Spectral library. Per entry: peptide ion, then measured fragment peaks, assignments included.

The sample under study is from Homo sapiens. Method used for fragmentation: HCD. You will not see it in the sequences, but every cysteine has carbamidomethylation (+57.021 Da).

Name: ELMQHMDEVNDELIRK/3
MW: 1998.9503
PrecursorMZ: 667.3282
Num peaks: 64
110.072 163 immonium H
147.113 82 y1
197.129 248
215.140 920 a2
225.124 170 b2-18
230.078 118 int(ND)
243.135 365 b2
245.078 197 int(DE)
249.100 98
260.107 120 int(MQ)
269.107 116 int(HM)
303.215 233 y2
320.712 165 y5-18(2+)
329.716 104 y5(2+)
356.164 166 b3-18
359.030 176
384.135 96 int(HMD)
387.232 145 y6(2+)
397.167 144 int(MQH)
401.288 107
416.299 398 y3
444.252 338 y7(2+)
493.786 163 y8(2+)
513.182 105 int(HMDE)
529.385 568 y4
530.329 83
530.400 133
558.309 98 y9(2+)
586.618 139 y14(3+)
618.739 99
621.279 165 b5-18
640.416 128 y5-18
643.231 94
645.358 149
655.648 209
658.427 558 y5
661.324 539 p-18(3+)
661.657 759 p-17(3+)
681.342 205 y11(2+)
741.364 129 y12-17(2+)
749.872 566 y12(2+)
752.325 84 b6-18
756.436 87
759.400 171
772.275 109
773.454 754 y6
804.895 126 y13-18(2+)
805.392 291 y13-17(2+)
813.900 83 y13(2+)
867.351 337 b7-18
870.475 320 y7-17
870.912 100 y14-17(2+)
871.462 110
879.422 357 y14(2+)
885.362 123 b7
887.498 999 y7
898.472 97
986.583 103
996.396 688 b8-18
1014.407 490 b8
1095.466 184 b9-18
1113.476 153 b9
1230.651 130
1231.626 97
Match confidence: 99%